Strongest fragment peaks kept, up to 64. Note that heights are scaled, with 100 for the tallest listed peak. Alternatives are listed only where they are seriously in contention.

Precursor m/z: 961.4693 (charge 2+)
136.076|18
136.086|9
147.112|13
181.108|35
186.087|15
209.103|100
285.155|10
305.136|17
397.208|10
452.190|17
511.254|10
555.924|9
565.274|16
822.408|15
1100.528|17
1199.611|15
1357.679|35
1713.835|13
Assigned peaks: 209.103 b2, 1357.679 y12, 181.108 a2, 136.076 immonium Y, 305.136 b3-H2O, 1100.528 y9, 452.190 b4, 565.274 b5, 1199.611 y10, 186.087 internal AN, 822.408 b8, 147.112 y1, 1713.835 y15, 511.254 y4, 397.208 y3
Suggested sequence: HANEISAVTNQFVNSYK (very likely, 90%)
PTMs: none; Calculated monoisotopic mass: 1920.9330 Da; Precursor error: -4.7 ppm; Explained intensity: 92%; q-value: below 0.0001

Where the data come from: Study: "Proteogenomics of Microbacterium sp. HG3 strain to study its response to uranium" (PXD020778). The sample analysed here came from Microbacterium sp. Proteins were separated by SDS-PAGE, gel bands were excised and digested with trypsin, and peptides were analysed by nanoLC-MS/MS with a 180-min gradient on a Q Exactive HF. The sample: strain: HG3. Cleaved with trypsin. Note that the instrument was Q Exactive HF.